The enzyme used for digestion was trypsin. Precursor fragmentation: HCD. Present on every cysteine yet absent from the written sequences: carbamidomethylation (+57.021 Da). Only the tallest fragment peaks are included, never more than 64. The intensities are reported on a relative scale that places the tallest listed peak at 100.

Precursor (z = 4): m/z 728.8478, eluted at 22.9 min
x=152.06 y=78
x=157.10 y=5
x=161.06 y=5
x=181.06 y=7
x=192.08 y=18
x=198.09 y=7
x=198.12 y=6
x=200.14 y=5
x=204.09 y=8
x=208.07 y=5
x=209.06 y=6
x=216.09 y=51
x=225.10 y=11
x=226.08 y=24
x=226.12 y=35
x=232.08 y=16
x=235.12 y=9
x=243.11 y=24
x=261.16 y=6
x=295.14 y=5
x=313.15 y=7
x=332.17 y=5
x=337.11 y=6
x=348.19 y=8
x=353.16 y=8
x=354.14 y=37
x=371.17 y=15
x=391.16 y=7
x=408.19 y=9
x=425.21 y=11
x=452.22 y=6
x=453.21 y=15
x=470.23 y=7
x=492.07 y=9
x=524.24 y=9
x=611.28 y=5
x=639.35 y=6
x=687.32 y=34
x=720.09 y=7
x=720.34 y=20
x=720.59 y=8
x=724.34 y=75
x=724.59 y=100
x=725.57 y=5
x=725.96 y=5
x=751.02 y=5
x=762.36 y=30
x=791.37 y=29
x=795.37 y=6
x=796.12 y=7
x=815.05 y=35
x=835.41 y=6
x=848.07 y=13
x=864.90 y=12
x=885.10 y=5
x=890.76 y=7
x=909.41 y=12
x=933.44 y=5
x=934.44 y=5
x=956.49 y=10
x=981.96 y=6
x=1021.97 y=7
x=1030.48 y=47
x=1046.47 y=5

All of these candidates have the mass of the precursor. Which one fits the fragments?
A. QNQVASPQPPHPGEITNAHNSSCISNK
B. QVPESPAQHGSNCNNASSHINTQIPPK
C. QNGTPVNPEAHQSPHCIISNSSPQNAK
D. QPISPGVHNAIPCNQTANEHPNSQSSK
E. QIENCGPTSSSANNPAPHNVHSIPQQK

The answer is A.

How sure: almost certain
Fragment assignments: 261.16 -> y2, 348.19 -> y3, 795.37 -> y7, 909.41 -> y8, 1046.47 -> y9, 864.90 -> y16++, 933.44 -> y17++, 981.96 -> y18++, 1030.48 -> y19++, 687.32 -> y19+++, 762.36 -> y21+++, 791.37 -> y22+++, 815.05 -> y23+++, 848.07 -> y24+++, 890.76 -> y25+++, 243.11 -> b2, 371.17 -> b3, 470.23 -> b4, 1021.97 -> y19-NH3++, 225.10 -> b2-H2O, 226.08 -> b2-NH3, 353.16 -> b3-H2O, 354.14 -> b3-NH3, 452.22 -> b4-H2O, 453.21 -> b4-NH3, 524.24 -> b5-NH3, 611.28 -> b6-NH3, 835.41 -> b8-H2O, 724.34 -> precursor-H2O++++, 724.59 -> precursor-NH3++++, 198.12 -> internal-PQ-CO, 226.12 -> internal-PQ, 235.12 -> internal-PH, 295.14 -> internal-SPQ-H2O, 313.15 -> internal-SPQ, 332.17 -> internal-PPH